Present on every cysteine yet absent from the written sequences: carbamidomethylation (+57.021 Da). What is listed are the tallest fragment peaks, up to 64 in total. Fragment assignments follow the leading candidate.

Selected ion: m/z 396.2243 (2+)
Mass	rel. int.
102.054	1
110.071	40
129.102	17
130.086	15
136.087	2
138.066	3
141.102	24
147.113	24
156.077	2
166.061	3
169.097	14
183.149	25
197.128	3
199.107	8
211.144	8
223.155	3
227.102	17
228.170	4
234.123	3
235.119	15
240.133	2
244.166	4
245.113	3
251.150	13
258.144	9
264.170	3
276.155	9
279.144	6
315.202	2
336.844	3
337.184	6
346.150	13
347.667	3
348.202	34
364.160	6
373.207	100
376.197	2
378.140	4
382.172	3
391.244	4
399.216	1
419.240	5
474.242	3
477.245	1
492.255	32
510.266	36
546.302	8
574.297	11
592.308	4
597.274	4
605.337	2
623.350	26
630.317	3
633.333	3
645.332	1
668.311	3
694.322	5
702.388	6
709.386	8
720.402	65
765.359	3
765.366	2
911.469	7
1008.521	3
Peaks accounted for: y1 = 147.113; y2 = 276.155; y3 = 373.207; y4 = 510.266; y5 = 623.350; y6 = 720.402; b2 = 169.097; b4 = 419.240; b6 = 645.332; y1-H2O = 129.102; y1-NH3 = 130.086; y2-H2O = 258.144; y4-H2O = 492.255; y5-H2O = 605.337; y6-H2O = 702.388; b3-H2O = 264.170; a2 = 141.102; a4 = 391.244; int. PL-CO = 183.149; int. PE-CO = 199.107; int. PL = 211.144; int. LH-CO = 223.155; int. PE = 227.102; int. HP = 235.119; int. LH = 251.150; int. HPE-H2O = 346.150; int. PLH = 348.202; int. HPE = 364.160; int. LHPE = 477.245; int. PLHPE = 574.297; imm. E = 102.054; imm. H = 110.071
Matches:
1) APLHPEK (prob. 0.99)
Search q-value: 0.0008
Measured neutral mass: 790.434 Da
Stretches of unproven order: none

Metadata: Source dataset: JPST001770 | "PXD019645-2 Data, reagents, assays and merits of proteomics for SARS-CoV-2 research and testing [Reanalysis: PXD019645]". Digestion was done with trypsin. The mass spectrometer used for acquisition was Orbitrap Fusion Lumos.